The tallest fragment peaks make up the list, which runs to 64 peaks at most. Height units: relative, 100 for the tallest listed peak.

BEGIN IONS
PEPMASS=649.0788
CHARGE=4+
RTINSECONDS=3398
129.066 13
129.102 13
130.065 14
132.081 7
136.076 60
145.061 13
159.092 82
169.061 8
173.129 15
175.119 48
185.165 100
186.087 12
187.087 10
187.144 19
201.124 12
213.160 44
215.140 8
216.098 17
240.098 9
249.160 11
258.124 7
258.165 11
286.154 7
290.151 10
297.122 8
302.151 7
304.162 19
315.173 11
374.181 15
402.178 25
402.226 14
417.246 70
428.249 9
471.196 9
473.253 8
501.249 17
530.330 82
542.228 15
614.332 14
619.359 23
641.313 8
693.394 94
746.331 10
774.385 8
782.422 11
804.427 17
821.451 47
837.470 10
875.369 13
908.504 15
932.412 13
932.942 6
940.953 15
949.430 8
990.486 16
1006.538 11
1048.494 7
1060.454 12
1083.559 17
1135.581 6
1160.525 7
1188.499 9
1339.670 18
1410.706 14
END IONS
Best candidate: VLSGAWVGFEHAGFQ[Deamidated]GQQYILER - 0.95
Formula: C120H173N31O34 | Calculated monoisotopic mass: 2592.2761 Da | Precursor error: +3.8 ppm | Share of listed intensity explained: 71% | Backbone bonds with an ion: 15 of 22 | Protein: Beta-crystallin A4 (CRYBA4, P53673) | Species: Homo sapiens | Order not fixed by the main ion series: V1-L2, S3-A5, G8-E10, G13-F14, G16-Q17
Fragment assignments:
  129.066 int GA
  136.076 imm Y
  145.061 int SG
  159.092 imm W
  173.129 int LS-CO
  175.119 y(1)
  185.165 a(2)
  186.087 int GQ
  201.124 int LS
  213.160 b(2)
  216.098 int SGA
  258.124 int AW
  286.154 y(2)-H2O
  304.162 y(2)
  402.178 int SGAW
  402.226 y(6)-H2O 2+
  417.246 y(3)
  428.249 b(5)
  471.196 int GFEH
  530.330 y(4)
  614.332 b(6)
  693.394 y(5)
  774.385 y(13) 2+
  804.427 y(6)-NH3
  821.451 y(6)
  940.953 y(16) 2+
  990.486 y(17) 2+
  1006.538 y(8)
  1135.581 y(9)
  1339.670 y(11)
  1410.706 y(12)

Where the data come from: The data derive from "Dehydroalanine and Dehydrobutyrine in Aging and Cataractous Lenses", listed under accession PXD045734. Derived from Homo sapiens. Recorded for this sample: material: lens fiber cells; extract: urea-insoluble fraction; lens region: cortex. Digestion: trypsin. Instrument used: Q Exactive. Fragmentation used: HCD.